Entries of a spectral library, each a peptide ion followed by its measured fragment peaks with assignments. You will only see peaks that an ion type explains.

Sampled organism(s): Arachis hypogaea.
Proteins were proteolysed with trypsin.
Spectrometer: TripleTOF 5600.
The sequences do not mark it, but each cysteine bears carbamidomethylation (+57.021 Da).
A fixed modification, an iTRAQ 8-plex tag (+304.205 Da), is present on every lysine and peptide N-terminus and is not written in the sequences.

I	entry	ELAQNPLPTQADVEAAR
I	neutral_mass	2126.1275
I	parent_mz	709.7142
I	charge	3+
mass intensity ion
159.10 195 y3^2
175.12 321 y1
317.19 305 y3
434.25 964 b1
446.24 90 y4
513.23 223 internal PTQAD
527.30 118 y5-H2O
545.30 336 y5
547.34 519 b2
618.37 555 b3
642.31 90 y6-H2O
660.33 195 y6
731.35 226 y7
746.43 384 b4
842.39 88 y8-NH3
843.44 98 b5-NH3
859.44 139 y8
860.49 963 b5
1039.51 167 y10-H2O
1057.52 999 y10
Est. probability: 99%